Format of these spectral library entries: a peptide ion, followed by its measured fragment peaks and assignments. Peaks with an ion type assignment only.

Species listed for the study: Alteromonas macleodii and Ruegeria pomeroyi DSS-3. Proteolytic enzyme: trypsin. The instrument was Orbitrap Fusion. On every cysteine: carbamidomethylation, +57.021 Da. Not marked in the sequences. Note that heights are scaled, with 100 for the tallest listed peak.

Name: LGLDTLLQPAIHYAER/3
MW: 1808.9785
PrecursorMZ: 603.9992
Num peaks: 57
169.097 6 PA internal
171.113 17 b2
175.119 10 y1
187.144 16 TL-CO internal
189.087 2 DT-CO internal
197.128 3 TL-H2O internal
199.071 3 DT-H2O internal
199.180 5 LL-CO internal
201.123 3 LD-CO internal
215.139 13 TL internal
217.081 8 DT internal
227.175 4 LL internal
229.117 6 LD internal
242.150 12 LQ internal
273.135 1 HY-CO internal
282.181 2 PAI internal
284.197 5 b3
286.139 7 GLD internal
301.129 3 HY internal
304.159 2 y2
310.212 2 TLL-H2O internal
312.155 23 LDT-H2O internal
328.222 3 TLL internal
330.165 17 LDT internal
338.164 7 y5^2
355.235 2 LLQ internal
375.199 7 y3
387.187 6 GLDT internal
394.706 3 y6^2
399.224 7 b4
419.240 3 PAIH internal
430.226 2 y7^2
443.250 6 LDTL internal
472.277 3 a5
478.751 29 y8^2
482.261 6 b5-H2O
500.271 6 b5
533.775 14 y9-H2O^2
534.269 21 y9-NH3^2
538.261 13 y4
582.303 4 PAIHY internal
585.360 1 a6
595.346 4 b6-H2O
599.322 2 y10^2
613.354 4 b6
655.867 2 y11^2
675.320 21 y5
706.393 1 y12^2
788.404 8 y6
859.440 8 y7
939.470 3 y8-NH3
956.494 100 y8
1066.541 2 y9-H2O
1067.528 7 y9-NH3
1084.552 18 y9
1197.638 12 y10
1310.723 2 y11
Probability correct: 99%

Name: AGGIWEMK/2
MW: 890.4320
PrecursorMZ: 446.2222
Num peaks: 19
158.092 13 a3
159.091 47 imm(W)
186.087 28 b3
187.088 4 b3 13C
228.134 9 GGI internal
260.142 11 y2-H2O
278.153 91 y2
288.134 12 y4-H2O^2
389.185 37 y3-H2O
407.195 26 y3
414.214 9 GGIW internal
429.214 6 IWE internal
437.219 6 precursor-H2O^2
486.235 14 GIWE internal
576.251 5 y4-NH3
593.274 100 y4
706.360 9 y5
763.379 31 y6
820.401 59 y7
Probability correct: 99%

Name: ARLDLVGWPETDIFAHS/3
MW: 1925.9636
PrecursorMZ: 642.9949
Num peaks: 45
159.091 100 imm(W)
181.108 2 AH-CO internal
199.107 23 PE-CO internal
201.123 2 LD-CO internal
209.103 7 AH internal
211.120 5 b2-NH3
216.113 11 GW-CO internal
217.082 3 TD internal
225.098 12 y2-H2O
227.102 32 PE internal
228.148 3 b2
229.118 3 LD internal
243.109 30 y2
244.109 14 GW internal
296.134 5 y3-H2O
310.140 2 PET-H2O internal
314.145 11 y3
328.150 8 PET internal
330.165 4 TDI internal
356.171 5 FAH internal
376.185 2 DIF internal
439.229 4 b4-NH3
443.174 20 PETD internal
456.259 30 b4
461.213 13 y4
499.733 9 y9-H2O^2
508.737 25 y9^2
552.316 2 b5-NH3
569.340 24 b5
574.298 9 y5
640.414 8 a6
668.409 23 b6
689.322 6 y6
697.434 9 a7
703.328 4 PETDIF internal
708.403 2 b7-NH3
725.429 93 b7
772.364 4 y7-H2O
790.371 20 y7
883.518 43 a8
901.396 4 y8-H2O
911.515 40 b8
919.413 10 y8
998.458 5 y9-H2O
1016.467 31 y9
Probability correct: 99%